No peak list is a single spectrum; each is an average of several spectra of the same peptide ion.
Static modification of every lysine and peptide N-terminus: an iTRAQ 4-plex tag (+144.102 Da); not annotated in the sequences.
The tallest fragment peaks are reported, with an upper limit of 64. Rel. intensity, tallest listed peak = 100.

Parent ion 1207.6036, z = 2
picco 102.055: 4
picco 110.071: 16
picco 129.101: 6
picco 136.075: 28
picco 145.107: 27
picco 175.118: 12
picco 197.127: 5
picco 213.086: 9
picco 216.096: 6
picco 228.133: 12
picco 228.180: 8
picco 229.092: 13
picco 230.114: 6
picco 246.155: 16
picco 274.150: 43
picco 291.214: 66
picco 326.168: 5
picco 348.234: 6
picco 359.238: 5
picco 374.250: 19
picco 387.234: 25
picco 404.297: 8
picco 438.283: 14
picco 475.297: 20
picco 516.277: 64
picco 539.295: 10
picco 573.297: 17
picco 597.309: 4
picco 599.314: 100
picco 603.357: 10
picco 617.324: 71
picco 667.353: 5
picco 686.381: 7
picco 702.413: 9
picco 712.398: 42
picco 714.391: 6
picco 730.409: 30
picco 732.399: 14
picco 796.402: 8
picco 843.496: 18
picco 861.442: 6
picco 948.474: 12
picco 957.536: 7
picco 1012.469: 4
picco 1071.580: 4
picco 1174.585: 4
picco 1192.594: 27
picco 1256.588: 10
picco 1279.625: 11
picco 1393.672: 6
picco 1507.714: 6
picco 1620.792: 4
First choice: ELETILNNSPFSEEQTM(ox)K
How sure: confident
Elemental formula: C98[13C]6H168N24[15N]2O37S
Protein: High molecular weight rhoptry protein 2 (RhopH2, C0H571)
Protein positions: 1010-1027
Order not shown by the fragments: P10-F11, S12-E13, T16-M17
Annotation: 291.21 (y1+), 539.30 (y3+), 667.35 (y4+), 796.40 (y5+), 1012.47 (y7+), 1256.59 (y9+), 274.15 (b1+), 387.23 (b2+), 516.28 (b3+), 617.32 (b4+), 730.41 (b5+), 843.50 (b6+), 957.54 (b7+), 1071.58 (b8+), 374.25 (y2-CH4SO+), 475.30 (y3-CH4SO+), 603.36 (y4-CH4SO+), 732.40 (y5-CH4SO+), 861.44 (y6-CH4SO+), 948.47 (y7-CH4SO+), 1192.59 (y9-CH4SO+), 1279.63 (y10-CH4SO+), 1393.67 (y11-CH4SO+), 1507.71 (y12-CH4SO+), 1620.79 (y13-CH4SO+), 599.31 (b4-H2O+), 712.40 (b5-H2O+), 246.16 (a1+), 359.24 (a2+), 702.41 (a5+), 228.13 (internal LN), 229.09 (internal NN), 230.11 (internal QT), 102.06 (E immonium), 145.11 (whole tag)

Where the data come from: Sample source (organism): Plasmodium falciparum. Fragmented using HCD.